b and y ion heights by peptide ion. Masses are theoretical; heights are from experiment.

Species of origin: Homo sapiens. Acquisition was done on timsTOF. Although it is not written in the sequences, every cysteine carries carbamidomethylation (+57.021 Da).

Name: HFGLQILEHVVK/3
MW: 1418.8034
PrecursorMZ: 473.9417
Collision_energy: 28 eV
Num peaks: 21
246.181 207 y2
285.135 370 b2
292.153 296 b5^2+
306.179 272 y5^2+
342.156 404 b3
345.250 170 y3
455.240 999 b4
482.309 411 y4
483.293 367 y8^2+
538.288 398 b9^2+
583.299 843 b5
587.822 415 b10^2+
611.351 496 y5
637.356 282 b11^2+
696.383 449 b6
724.435 935 y6
809.467 95 b7
837.519 333 y7
938.509 398 b8
965.578 320 y8
1135.683 122 y10

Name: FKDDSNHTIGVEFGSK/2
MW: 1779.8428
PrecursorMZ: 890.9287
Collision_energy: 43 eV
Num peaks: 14
276.171 790 b2
291.166 772 y3
438.235 572 y4
567.277 173 y5
593.257 481 b5
666.346 82 y6
707.299 454 b6
723.367 999 y7
836.451 245 y8
937.499 736 y9
945.406 754 b8
1058.490 309 b9
1214.580 509 b11
1390.660 254 y13

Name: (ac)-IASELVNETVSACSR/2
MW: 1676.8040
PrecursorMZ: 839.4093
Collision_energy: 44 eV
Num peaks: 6
314.171 680 b3
422.182 336 y3
493.219 500 y4
580.251 999 y5
898.452 370 b8
909.409 594 y8

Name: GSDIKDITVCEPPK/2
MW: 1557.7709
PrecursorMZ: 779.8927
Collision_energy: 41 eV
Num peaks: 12
260.088 270 b3
341.218 999 y3
373.172 629 b4
616.294 876 b6
630.292 618 y5
729.360 651 y6
729.378 674 b7
830.408 550 y7
830.425 314 b8
943.492 584 y8
1058.519 225 y9
1218.567 595 b11

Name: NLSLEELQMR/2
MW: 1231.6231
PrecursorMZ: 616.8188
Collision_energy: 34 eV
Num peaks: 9
315.166 554 b3
434.218 581 y3
547.302 597 y4
557.293 527 b5
676.345 147 y5
799.420 337 b7
805.387 597 y6
918.471 396 y7
1005.503 999 y8